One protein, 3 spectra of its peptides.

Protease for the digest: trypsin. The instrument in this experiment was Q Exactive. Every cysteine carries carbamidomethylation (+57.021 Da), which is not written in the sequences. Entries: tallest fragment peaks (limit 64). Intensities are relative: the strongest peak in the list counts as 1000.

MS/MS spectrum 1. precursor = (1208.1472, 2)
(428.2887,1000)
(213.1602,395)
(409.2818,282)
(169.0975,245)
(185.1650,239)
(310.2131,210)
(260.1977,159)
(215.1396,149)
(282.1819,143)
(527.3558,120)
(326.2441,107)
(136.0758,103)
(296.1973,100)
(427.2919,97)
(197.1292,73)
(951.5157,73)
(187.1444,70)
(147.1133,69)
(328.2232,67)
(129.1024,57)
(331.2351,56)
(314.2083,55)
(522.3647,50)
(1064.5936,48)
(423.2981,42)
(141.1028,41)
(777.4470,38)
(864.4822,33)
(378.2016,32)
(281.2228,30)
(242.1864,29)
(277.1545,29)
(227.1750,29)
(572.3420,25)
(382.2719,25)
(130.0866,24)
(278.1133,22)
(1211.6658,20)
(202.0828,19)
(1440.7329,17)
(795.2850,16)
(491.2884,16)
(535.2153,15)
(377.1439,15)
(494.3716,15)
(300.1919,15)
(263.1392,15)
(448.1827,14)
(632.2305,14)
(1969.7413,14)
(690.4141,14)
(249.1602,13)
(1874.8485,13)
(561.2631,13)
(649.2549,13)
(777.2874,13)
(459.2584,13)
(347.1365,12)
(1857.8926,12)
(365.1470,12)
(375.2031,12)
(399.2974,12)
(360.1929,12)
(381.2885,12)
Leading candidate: VLLTIYNSADNFLSSSYVPALK, 99%
Matched peaks: 428.2887: y4 | 213.1602: b2 | 409.2818: b4-H2O | 169.0975: internal-PA | 185.1650: a2 | 310.2131: internal-LLT-H2O | 260.1977: y2 | 215.1396: internal-LT | 282.1819: internal-PAL | 527.3558: y5 | 326.2441: b3 | 136.0758: immonium Y | 427.2919: b4 | 197.1292: internal-VP | 951.5157: y9 | 187.1444: internal-LT-CO | 147.1133: y1 | 328.2232: internal-LLT | 129.1024: y1-H2O | 331.2351: y3 | 314.2083: y3-NH3 | 522.3647: b5-H2O | 1064.5936: y10 | 141.1028: internal-PA-CO | 777.4470: y7 | 864.4822: y8 | 378.2016: internal-TIY | 242.1864: y2-H2O | 277.1545: internal-IY | 227.1750: internal-LL | 130.0866: y1-NH3 | 278.1133: internal-YN | 1211.6658: y11 | 202.0828: internal-NS | 1440.7329: y13 | 491.2884: internal-LTIY | 377.1439: internal-DNF | 263.1392: internal-YV | 448.1827: internal-ADNF | 690.4141: y6 | 249.1602: internal-IY-CO | 347.1365: internal-YNS-H2O | 1857.8926: y17-H2O | 365.1470: internal-YNS | 375.2031: internal-NFL | 399.2974: a4 | 360.1929: internal-YVP

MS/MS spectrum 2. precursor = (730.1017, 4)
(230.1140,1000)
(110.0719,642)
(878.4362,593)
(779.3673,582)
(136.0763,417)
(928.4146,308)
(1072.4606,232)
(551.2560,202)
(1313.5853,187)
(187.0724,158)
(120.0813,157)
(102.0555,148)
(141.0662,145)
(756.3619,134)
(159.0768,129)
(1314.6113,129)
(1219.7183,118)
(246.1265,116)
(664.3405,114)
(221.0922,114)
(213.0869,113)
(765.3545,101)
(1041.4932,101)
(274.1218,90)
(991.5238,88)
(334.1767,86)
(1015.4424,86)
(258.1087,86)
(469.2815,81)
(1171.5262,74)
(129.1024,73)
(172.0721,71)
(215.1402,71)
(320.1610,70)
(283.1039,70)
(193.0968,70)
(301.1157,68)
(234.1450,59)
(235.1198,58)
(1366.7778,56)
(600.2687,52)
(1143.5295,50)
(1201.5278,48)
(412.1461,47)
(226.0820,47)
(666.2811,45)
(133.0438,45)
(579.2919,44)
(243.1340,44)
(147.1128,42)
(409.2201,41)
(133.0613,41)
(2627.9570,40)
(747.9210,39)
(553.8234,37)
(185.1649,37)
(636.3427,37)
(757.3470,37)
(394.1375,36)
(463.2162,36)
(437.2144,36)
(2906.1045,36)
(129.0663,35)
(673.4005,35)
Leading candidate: ADASIDRNGDGVLGYVLCIGDVGHNDSK, 99%
Matched peaks: 230.1140: a3 | 110.0719: immonium H | 136.0763: immonium Y | 928.4146: y9 | 1072.4606: b11 | 187.0724: b2 | 756.3619: y7 | 159.0768: a2 | 1314.6113: y12 | 246.1265: internal-LC-CO | 221.0922: internal-GY | 1041.4932: y10 | 274.1218: internal-LC | 334.1767: internal-LGY | 1015.4424: b10 | 258.1087: b3 | 1171.5262: b12 | 129.1024: y1-H2O | 172.0721: internal-NG | 320.1610: internal-GYV | 193.0968: internal-GY-CO | 234.1450: y2 | 600.2687: y5 | 1201.5278: y11 | 133.0438: immonium C(cam) | 147.1128: y1 | 463.2162: y4

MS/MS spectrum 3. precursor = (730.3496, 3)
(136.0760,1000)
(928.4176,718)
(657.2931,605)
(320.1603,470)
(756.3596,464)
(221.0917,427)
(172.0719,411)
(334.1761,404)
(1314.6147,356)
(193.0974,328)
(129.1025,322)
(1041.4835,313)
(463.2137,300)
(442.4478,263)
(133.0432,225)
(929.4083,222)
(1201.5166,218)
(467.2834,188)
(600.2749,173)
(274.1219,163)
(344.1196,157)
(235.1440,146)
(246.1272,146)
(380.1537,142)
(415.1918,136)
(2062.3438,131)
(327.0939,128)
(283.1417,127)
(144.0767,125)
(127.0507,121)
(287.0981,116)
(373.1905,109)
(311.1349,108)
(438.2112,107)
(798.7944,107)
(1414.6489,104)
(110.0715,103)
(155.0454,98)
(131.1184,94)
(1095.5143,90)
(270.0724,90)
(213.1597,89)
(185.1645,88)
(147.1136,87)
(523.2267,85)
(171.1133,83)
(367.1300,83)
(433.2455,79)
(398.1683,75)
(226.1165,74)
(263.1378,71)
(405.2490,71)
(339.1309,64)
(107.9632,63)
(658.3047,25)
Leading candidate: NGDGVLGYVLCIGDVGHNDSK, 99%
Matched peaks: 136.0760: immonium Y | 928.4176: y9 | 657.2931: y6 | 320.1603: internal-GYV | 756.3596: y7 | 221.0917: internal-GY | 172.0719: b2 | 334.1761: internal-LGY | 1314.6147: y12 | 193.0974: internal-GY-CO | 129.1025: y1-H2O | 1041.4835: y10 | 463.2137: y4 | 133.0432: immonium C(cam) | 1201.5166: y11 | 600.2749: y5 | 274.1219: internal-LC | 344.1196: b4 | 235.1440: internal-YV-CO | 246.1272: internal-LC-CO | 327.0939: b4-NH3 | 144.0767: a2 | 287.0981: b3 | 373.1905: internal-VLC | 110.0715: immonium H | 155.0454: b2-NH3 | 270.0724: b3-NH3 | 213.1597: internal-VL | 185.1645: internal-VL-CO | 147.1136: y1 | 171.1133: internal-LG | 433.2455: internal-VLGY | 263.1378: internal-YV

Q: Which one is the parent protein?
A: Glucose/galactose-binding lipoprotein (HMPREF9195_01199, A0AA87NS62, Treponema medium).

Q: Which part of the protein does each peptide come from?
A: ADASIDRNGDGVLGYVLCIGDVGHNDSK (91-118), NGDGVLGYVLCIGDVGHNDSK (98-118), VLLTIYNSADNFLSSSYVPALK (327-348).

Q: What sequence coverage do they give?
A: 12% coverage, from 50 of 403 residues.